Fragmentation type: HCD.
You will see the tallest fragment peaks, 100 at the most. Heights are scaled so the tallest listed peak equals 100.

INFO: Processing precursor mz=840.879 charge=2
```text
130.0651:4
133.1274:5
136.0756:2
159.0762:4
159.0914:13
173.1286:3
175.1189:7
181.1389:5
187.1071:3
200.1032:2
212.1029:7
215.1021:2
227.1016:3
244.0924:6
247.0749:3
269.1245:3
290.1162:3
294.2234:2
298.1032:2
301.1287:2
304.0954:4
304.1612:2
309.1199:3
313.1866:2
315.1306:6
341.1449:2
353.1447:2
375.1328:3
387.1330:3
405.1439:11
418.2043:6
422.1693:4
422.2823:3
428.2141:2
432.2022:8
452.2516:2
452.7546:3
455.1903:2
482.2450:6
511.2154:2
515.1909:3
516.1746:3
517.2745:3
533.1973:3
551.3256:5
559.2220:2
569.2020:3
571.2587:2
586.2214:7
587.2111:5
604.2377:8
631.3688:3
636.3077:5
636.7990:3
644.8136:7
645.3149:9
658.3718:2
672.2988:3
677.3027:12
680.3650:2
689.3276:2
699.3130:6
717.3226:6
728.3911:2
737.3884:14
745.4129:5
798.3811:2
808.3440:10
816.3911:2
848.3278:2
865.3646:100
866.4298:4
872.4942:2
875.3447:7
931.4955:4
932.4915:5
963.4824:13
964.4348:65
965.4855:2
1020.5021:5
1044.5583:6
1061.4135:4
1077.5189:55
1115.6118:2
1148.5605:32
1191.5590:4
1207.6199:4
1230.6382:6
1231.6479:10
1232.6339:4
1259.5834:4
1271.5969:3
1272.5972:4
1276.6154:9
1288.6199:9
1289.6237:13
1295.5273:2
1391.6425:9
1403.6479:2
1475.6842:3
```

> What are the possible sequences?
TGMDQALVGMC(+57.02)VNER
Estimated probability: 0.99

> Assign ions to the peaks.
159.0762,b2
175.1189,y1
200.1032,int. QA
244.0924,int. DQ
247.0749,int. MD
290.1162,b3
304.0954,int. GMD
304.1612,y2
313.1866,int. QAL
315.1306,int. DQA
375.1328,int. MDQ
387.1330,b4-H2O
405.1439,b4
418.2043,y3
428.2141,int. DQAL
515.1909,b5-H2O
516.1746,b5-NH3
517.2745,y4
533.1973,b5
587.2111,b6-NH3
604.2377,b6
677.3027,y5
689.3276,a7
699.3130,b7-H2O
717.3226,b7
798.3811,b8-H2O
808.3440,y6
816.3911,b8
865.3646,y7
964.4348,y8
1077.5189,y9
1148.5605,y10
1259.5834,y11-NH3
1276.6154,y11
1391.6425,y12

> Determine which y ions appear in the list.
y1, y2, y3, y4, y5, y6, y7, y8, y9, y10, y11 and y12.